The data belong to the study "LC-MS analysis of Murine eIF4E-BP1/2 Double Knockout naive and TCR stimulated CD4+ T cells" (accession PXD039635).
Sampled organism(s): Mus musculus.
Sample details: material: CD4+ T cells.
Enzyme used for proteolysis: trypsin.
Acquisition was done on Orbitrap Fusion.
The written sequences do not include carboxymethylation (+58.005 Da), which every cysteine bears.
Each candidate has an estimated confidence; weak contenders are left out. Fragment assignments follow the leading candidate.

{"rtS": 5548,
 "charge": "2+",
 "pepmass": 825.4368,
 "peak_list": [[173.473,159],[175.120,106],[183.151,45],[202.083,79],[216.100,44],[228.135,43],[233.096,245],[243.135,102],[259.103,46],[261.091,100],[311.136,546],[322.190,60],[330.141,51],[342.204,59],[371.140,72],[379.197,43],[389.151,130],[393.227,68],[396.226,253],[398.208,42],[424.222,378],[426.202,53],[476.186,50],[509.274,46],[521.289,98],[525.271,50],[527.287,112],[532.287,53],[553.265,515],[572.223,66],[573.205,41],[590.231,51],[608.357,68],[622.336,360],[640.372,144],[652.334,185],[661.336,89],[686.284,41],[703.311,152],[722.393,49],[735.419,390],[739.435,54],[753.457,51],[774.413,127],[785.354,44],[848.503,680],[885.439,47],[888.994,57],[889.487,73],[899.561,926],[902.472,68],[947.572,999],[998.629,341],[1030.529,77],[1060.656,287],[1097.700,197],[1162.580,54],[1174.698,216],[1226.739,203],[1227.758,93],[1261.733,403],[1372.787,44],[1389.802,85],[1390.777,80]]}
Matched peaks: y1 175.120, y2 322.190, y3 393.227, y4 521.289, y5 622.336, y6 735.419, y7 848.503, y8 947.572, y9 1060.656, y10 1174.698, y11 1261.733, y12 1389.802, b2 261.091, b3 389.151, b4 476.186, b5 590.231, b6 703.311, b3-H2O 371.140, b5-H2O 572.223, b5-NH3 573.205, b6-NH3 686.284, b7-NH3 785.354, a2 233.096, SN internal 202.083, QS internal 216.100, VQ internal 228.135, QSN internal 330.141
Sequence: CVQSNIVLLTQAFR [very high]
Chemical formula: C72H120N20O22S
Precursor error: -1.0 ppm
Share of listed intensity explained: 47%
Bonds covered: 12 of 13
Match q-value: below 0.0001
Observed mass: 1648.859 Da
Residues the ladder does not order: C1-V2